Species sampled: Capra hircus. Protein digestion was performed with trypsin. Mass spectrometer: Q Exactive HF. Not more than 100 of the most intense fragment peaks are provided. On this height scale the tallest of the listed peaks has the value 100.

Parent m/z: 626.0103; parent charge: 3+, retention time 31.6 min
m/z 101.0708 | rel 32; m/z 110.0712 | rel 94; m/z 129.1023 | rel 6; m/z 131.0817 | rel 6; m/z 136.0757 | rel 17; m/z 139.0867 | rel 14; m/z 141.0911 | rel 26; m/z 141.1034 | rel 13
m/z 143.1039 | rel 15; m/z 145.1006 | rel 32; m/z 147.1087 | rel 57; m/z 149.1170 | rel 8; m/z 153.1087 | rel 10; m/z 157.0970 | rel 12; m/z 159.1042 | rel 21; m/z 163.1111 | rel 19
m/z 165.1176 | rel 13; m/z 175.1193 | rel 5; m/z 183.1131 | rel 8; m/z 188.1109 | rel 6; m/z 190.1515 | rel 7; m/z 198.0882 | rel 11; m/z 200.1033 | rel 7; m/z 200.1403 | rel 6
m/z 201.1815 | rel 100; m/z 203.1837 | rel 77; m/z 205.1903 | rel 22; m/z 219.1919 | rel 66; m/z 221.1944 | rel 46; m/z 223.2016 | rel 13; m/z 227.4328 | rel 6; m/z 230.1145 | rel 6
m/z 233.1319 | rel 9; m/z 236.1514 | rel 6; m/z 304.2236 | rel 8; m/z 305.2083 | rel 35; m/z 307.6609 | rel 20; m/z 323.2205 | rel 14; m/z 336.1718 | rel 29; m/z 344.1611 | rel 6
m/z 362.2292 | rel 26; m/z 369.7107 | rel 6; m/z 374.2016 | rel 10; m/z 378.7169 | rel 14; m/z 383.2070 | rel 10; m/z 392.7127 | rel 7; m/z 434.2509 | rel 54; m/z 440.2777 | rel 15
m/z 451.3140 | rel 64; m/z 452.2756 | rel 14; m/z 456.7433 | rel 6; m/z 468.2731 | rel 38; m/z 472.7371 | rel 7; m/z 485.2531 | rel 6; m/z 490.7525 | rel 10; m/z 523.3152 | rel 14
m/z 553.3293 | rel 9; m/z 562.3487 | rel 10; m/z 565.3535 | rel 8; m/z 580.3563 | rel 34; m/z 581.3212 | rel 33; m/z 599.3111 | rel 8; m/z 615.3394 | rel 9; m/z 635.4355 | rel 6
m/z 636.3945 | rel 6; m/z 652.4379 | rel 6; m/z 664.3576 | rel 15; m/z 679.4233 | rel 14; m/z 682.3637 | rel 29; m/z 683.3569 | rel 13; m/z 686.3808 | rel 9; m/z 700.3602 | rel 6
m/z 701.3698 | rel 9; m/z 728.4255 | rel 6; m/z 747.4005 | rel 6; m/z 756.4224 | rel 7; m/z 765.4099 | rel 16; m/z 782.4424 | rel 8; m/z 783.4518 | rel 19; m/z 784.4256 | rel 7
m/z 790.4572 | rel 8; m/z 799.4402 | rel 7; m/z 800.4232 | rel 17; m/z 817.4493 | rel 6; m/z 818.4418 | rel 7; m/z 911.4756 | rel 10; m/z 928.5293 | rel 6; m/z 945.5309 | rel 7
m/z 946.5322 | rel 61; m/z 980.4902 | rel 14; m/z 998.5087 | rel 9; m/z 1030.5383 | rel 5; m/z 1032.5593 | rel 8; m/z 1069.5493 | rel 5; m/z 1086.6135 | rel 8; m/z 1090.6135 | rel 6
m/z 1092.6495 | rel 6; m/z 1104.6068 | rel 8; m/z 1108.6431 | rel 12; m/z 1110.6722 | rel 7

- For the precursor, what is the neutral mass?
  1875.009 Da. Working: subtract the proton mass 1.00728 from the m/z, then multiply by 3.

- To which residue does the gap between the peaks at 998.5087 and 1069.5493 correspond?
  Gap 71.0406: alanine (A), residue mass 71.0371.

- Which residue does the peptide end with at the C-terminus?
  Residue: lysine (K).

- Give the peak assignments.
  451.3140 -> y1 +K[+304.2054], 580.3563 -> y2 +E, 679.4233 -> y3 +V, 434.2509 -> b1 +[+304.2054]-E, 581.3212 -> b2 +F, 682.3637 -> b3 +T, 911.4756 -> b5 +TQ, 998.5087 -> b6 +S, 1069.5493 -> b7 +A, 562.3487 -> y2-H2O, 790.4572 -> y4-NH3, 664.3576 -> b3-H2O, 765.4099 -> b4-H2O, 980.4902 -> b6-H2O, 553.3293 -> a2, 101.0708 -> imm(Q), 305.2083 -> intact tag

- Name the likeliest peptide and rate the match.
  [+304.2054]-EFTTQSAQVEK[+304.2054] [99%]

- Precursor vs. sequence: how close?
  The calculated value is m/z 626.0139, and the resulting error is -5.8 ppm.

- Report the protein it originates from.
  Nesprin-1 (SYNE1, A0A452EW00), residues 2292 to 2302.